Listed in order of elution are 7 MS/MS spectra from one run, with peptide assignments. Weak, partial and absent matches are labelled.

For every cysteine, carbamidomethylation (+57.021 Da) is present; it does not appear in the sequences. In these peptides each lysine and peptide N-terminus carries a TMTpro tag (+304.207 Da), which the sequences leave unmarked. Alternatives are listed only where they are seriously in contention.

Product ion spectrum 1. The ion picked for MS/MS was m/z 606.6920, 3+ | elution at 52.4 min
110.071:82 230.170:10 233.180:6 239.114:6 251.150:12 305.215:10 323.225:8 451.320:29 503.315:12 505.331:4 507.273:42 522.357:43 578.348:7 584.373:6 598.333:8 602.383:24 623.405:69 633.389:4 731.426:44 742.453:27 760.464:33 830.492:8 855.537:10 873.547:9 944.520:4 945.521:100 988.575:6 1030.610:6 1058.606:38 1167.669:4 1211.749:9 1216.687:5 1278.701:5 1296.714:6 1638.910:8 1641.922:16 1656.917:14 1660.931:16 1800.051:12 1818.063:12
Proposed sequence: PTVEVDLHTAK
P(correct): 0.99
Other candidates: none in contention
Chemical formula: C69[13C]14H138N16[15N]4O24; Theoretical neutral mass: 1817.0544 Da; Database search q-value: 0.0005; Measured neutral mass: 1817.054 Da
Peak annotations: 110.071 is H immonium, 239.114 is internal HT, 251.150 is internal LH, 305.215 is cleaved tag, 451.320 is y1, 503.315 is b2, 505.331 is y2-17, 522.357 is y2, 584.373 is b3-18, 598.333 is b8^2, 602.383 is b3, 623.405 is y3, 731.426 is b4, 742.453 is y4-18, 760.464 is y4, 830.492 is b5, 855.537 is y5-18, 873.547 is y5, 945.521 is b6, 988.575 is y6, 1030.610 is a7, 1058.606 is b7, 1216.687 is y8, 1278.701 is b9-18, 1296.714 is b9, 1818.063 is precursor

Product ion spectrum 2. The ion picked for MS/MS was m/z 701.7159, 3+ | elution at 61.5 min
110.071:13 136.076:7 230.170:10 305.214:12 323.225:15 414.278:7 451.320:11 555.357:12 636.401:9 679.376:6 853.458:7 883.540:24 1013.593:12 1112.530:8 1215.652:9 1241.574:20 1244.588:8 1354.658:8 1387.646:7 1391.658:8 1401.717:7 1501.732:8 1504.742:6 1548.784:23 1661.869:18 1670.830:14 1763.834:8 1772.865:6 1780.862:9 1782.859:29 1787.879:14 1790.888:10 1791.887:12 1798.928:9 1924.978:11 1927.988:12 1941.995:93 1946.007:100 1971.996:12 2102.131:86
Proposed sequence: HIFGESDELIGQK + a sodium ion in place of a proton (+21.982 Da) (site open)
P(correct): 0.90
Other candidates: none in contention
Measured neutral mass: 2102.126 Da
Peak annotations: 110.071 is H immonium, 305.214 is cleaved tag, 414.278 is a1, 451.320 is y1, 555.357 is b2, 636.401 is y3, 1013.593 is y6, 1215.652 is y8, 1241.574 is b8, 1354.658 is b9, 1401.717 is y10, 1548.784 is y11, 1661.869 is y12

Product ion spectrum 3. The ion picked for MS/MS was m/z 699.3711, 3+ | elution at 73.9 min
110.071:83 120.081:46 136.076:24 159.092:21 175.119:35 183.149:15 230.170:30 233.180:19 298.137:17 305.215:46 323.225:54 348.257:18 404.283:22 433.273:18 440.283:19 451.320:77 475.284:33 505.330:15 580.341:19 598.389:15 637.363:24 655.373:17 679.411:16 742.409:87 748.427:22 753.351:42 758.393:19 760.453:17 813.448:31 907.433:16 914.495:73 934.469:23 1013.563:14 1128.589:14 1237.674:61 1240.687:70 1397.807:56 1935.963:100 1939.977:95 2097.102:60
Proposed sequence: VSAQCLSEIEMAK plus a sodium ion in place of a proton (+21.982 Da), site not determined
P(correct): 0.20
Other candidates: IGGFTCLCMPGFK 0.10; anything else 0.70
Measured neutral mass: 2095.091 Da
Peak annotations for the leading candidate: 305.215 is cleaved tag, 404.283 is b1, 451.320 is y1, 505.330 is y2-17

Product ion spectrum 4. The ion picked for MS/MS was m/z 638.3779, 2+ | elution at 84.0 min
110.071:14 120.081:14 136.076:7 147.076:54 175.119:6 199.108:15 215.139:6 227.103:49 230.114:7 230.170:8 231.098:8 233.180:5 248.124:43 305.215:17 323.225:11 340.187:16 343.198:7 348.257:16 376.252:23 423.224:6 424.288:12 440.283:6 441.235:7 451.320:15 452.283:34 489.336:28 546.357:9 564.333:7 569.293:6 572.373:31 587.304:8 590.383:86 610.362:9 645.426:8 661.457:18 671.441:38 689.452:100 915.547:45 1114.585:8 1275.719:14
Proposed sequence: ALTVPELTQ
P(correct): 0.99
Other candidates: none in contention
Chemical formula: C51[13C]7H99N11[15N]2O18; Theoretical neutral mass: 1274.7407 Da; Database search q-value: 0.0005; Measured neutral mass: 1274.741 Da
Peak annotations: 147.076 is y1, 199.108 is internal PE-28, 215.139 is internal LT, 227.103 is internal PE, 230.114 is y2-18, 231.098 is y2-17, 248.124 is y2, 305.215 is cleaved tag, 340.187 is internal PEL, 343.198 is y3-18, 348.257 is a1, 376.252 is b1, 441.235 is internal PELT, 489.336 is b2, 569.293 is y5-18, 572.373 is b3-18, 587.304 is y5, 590.383 is b3, 661.457 is a4, 671.441 is b4-18, 689.452 is b4, 915.547 is b6

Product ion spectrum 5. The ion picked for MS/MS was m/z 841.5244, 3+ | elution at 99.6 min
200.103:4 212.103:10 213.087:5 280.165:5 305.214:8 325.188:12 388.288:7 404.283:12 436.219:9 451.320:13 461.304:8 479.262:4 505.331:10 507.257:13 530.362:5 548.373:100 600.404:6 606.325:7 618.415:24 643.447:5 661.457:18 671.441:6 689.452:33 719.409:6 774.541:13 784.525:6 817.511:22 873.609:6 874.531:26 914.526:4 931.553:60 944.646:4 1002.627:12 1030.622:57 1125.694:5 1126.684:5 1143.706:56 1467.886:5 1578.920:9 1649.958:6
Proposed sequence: VTIAQGGVLPNIQ(-nh3)AVLLPK
P(correct): 0.70
Other candidates: VTIAQGGVLPN(-nh3)IQAVLLPK 0.20
Measured neutral mass: 2521.551 Da
Peak annotations for the leading candidate: 200.103 is internal AQ, 212.103 is internal PN, 305.214 is cleaved tag, 325.188 is internal LPN, 404.283 is b1, 436.219 is internal PNIQ(-nh3), 451.320 is y1, 505.331 is b2, 507.257 is internal PNIQ(-nh3)A, 530.362 is y2-18, 548.373 is y2, 600.404 is b3-18, 606.325 is internal PNIQ(-nh3)AV, 618.415 is b3, 643.447 is y3-18, 661.457 is y3, 671.441 is b4-18, 689.452 is b4, 774.541 is y4, 817.511 is b5, 873.609 is y5, 874.531 is b6, 914.526 is b7-17, 931.553 is b7, 944.646 is y6, 1002.627 is a8, 1030.622 is b8, 1125.694 is b9-18, 1126.684 is b9-17, 1143.706 is b9, 1467.886 is b12, 1578.920 is b13, 1649.958 is b14

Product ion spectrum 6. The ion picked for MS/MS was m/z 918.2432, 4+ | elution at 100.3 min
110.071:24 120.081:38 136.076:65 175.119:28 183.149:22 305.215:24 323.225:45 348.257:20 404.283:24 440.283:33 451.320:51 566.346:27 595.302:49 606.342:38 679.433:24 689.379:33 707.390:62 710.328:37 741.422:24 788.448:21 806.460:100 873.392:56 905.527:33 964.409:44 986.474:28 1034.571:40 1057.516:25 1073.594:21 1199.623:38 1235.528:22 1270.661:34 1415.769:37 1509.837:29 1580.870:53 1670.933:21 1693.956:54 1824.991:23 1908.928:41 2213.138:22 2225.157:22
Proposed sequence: HLEGLSEEAIM(ox)ELNLPTGIPIVYELDK and a sodium ion in place of a proton (+21.982 Da), position not fixed by the fragments
P(correct): 0.40
Other candidates: anything else 0.60
Measured neutral mass: 3668.944 Da
Peak annotations: 110.071 is H immonium, 136.076 is Y immonium, 305.215 is cleaved tag, 451.320 is y1, 566.346 is y2, 679.433 is y3, 741.422 is b4, 1199.623 is b8, 1270.661 is b9, 1908.928 is b14, 2213.138 is b18-64

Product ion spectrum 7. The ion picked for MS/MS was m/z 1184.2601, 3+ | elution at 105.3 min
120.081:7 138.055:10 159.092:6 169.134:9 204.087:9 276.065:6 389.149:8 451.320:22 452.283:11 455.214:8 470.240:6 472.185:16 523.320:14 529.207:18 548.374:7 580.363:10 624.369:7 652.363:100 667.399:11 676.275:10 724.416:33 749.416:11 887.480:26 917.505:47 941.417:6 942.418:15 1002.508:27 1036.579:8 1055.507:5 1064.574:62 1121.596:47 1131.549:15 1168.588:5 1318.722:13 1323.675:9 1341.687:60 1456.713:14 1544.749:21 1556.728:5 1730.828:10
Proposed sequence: FAEPPAFGPVCDLLWSDPLEDYGSEK via the M+3 peak
P(correct): 0.99
Other candidates: none in contention
Chemical formula: C151[13C]14H241N31[15N]4O49S; Theoretical neutral mass: 3546.7514 Da; Source protein: Serine/threonine-protein phosphatase (Ppp3cc, E2CWF0); Residues: 214-239; Measured neutral mass: 3549.758 Da (M+3 peak)
Peak annotations: 120.081 is F immonium, 159.092 is W immonium, 276.065 is internal CD, 389.149 is internal CDL, 451.320 is y1, 452.283 is b1, 455.214 is internal DPLE, 470.240 is internal PPAFG, 472.185 is internal PVCD, 523.320 is b2, 580.363 is y2, 624.369 is a3, 652.363 is b3, 667.399 is y3, 724.416 is y4, 749.416 is b4, 887.480 is y5, 917.505 is b6, 1002.508 is y6, 1036.579 is a7, 1064.574 is b7, 1121.596 is b8, 1131.549 is y7, 1323.675 is y9-18, 1341.687 is y9, 1456.713 is y10

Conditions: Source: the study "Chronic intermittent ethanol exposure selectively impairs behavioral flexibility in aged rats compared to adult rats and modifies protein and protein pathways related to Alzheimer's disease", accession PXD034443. The biological material was derived from Rattus norvegicus. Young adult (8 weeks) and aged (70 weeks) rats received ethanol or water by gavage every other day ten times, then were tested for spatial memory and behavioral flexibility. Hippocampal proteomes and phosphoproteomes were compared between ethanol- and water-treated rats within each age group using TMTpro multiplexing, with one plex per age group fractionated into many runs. Conditions of this sample: material: hippocampus; time: aged (70 weeks old at start); tmt mix: ethanol gavage and water gavage rats; fraction: 1. Digestion enzyme: trypsin. The mass spectrometer used for acquisition was Q Exactive HF.